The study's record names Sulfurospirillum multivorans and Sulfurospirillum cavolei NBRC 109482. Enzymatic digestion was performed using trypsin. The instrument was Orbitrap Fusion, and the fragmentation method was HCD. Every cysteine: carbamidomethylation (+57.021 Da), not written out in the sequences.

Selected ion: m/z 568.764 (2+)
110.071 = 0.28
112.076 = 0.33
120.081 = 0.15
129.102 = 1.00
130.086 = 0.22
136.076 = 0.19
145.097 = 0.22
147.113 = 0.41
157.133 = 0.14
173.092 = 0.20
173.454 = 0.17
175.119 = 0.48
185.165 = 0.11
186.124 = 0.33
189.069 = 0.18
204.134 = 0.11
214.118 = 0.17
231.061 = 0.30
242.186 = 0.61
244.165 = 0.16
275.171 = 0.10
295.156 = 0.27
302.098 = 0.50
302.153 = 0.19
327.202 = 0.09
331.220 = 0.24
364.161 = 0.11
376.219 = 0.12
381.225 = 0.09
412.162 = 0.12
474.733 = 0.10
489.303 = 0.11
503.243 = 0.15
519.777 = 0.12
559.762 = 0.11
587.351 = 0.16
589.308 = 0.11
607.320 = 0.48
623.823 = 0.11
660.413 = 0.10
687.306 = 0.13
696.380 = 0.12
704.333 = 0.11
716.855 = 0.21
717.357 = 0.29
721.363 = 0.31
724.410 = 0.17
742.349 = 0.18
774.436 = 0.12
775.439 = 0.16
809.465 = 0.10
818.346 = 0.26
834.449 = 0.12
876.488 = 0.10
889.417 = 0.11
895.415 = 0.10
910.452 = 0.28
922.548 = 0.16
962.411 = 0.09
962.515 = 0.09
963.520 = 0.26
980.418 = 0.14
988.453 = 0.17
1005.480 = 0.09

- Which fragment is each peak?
  175.119 y1+ | 189.069 b2+ | 295.156 y4++ | 302.153 b3+ | 331.220 y2+ | 474.733 y7++ | 503.243 y8++ | 559.762 p-H2O++ | 589.308 y4+ | 687.306 y5-NH3+ | 704.333 y5+ | 818.346 y6-NH3+ | 962.411 b8+ | 988.453 y8-NH3+ | 1005.480 y8+

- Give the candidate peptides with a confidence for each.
    MGIMDEERR [secure]
Apparently also in the isolation window: ATSTDAVLTAGK, 2+, precursor 567.80. Ions: 147.113 y1+ | 173.092 b2+ | 204.134 y2+ | 275.171 y3+ | 376.219 y4+ | 489.303 y5+ | 774.436 y8+ | 962.515 y10+